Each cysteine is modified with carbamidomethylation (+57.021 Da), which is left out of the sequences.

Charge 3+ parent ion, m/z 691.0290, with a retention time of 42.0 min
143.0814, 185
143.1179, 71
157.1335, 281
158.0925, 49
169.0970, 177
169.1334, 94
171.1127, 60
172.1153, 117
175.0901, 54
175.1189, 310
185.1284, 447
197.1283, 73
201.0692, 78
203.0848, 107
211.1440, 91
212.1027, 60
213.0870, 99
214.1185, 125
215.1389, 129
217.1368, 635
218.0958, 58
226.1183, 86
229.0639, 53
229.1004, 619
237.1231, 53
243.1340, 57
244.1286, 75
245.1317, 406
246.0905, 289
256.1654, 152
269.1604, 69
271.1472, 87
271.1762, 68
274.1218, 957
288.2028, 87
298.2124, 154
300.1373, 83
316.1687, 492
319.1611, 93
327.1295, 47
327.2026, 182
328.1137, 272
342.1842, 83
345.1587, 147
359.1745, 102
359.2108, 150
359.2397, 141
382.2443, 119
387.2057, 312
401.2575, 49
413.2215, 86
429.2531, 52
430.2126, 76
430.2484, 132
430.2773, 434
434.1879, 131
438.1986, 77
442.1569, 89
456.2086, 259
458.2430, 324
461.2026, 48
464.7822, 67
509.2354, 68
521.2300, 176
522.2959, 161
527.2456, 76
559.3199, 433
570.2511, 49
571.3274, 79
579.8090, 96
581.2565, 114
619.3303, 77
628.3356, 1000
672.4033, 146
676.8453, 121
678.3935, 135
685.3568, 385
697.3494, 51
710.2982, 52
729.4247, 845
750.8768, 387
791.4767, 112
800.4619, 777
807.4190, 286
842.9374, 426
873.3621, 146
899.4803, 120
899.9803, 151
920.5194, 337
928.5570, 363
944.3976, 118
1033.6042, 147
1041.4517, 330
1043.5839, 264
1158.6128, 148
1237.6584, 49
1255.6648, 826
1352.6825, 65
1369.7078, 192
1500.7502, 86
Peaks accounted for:
175.1189 y1 +R
288.2028 y2 +L
359.2397 y3 +A
430.2773 y4 +A
559.3199 y5 +E
672.4033 y6 +L
729.4247 y7 +G
800.4619 y8 +A
928.5570 y9 +K
464.7822 y9(2+)
1043.5839 y10 +D
522.2959 y10(2+)
1158.6128 y11 +D
579.8090 y11(2+)
1255.6648 y12 +P
628.3356 y12(2+)
1369.7078 y13 +N
685.3568 y13(2+)
1500.7502 y14 +M
750.8768 y14(2+)
807.4190 y15(2+) +I
842.9374 y16(2+) +A
899.4803 y17(2+) +L
143.0814 b2 +AA
274.1218 b3 +M
387.2057 b4 +L
458.2430 b5 +A
571.3274 b6 +I
158.0925 y1-NH3
271.1762 y2-NH3
1237.6584 y12-H2O
619.3303 y12-H2O(2+)
1352.6825 y13-NH3
676.8453 y13-NH3(2+)
359.2108 a4
430.2484 a5
143.1179 internal GL-CO
157.1335 internal LA-CO
171.1127 internal GL
175.0901 internal AM-CO
185.1284 internal LA
203.0848 internal AM
212.1027 internal NP
213.0870 internal PD
215.1389 internal LE-CO
217.1368 internal ML-CO
218.0958 internal MN-CO
243.1340 internal LE
244.1286 internal DK
245.1317 internal ML
246.0905 internal MN
256.1654 internal AAL
298.2124 internal LAI
316.1687 internal AML
327.1295 internal NPD
328.1137 internal PDD
359.1745 internal IMN
429.2531 internal MLAI
430.2126 internal AIMN
442.1569 internal NPDD
456.2086 internal PDDK
527.2456 internal PDDKA
899.9803 y17(2+) M+1
Assignment: AAMLAIMNPDDKAGLEAALR (99%)
Precursor error: +2.4 ppm
Bonds covered: 18 of 19
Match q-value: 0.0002
Protein's organism: Roseburia intestinalis
Order not shown by the fragments: none

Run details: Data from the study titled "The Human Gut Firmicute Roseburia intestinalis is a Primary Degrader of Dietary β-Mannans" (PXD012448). Material from Roseburia intestinalis L1-82 was analysed. Recorded for this sample: strain: L1-82; genome: PRJNA30005; medium: YCFA with 0.5% acetylated galactoglucomannan; time: mid-exponential phase. Proteolysis was carried out with trypsin. Precursors were fragmented using HCD; instrument: Q Exactive.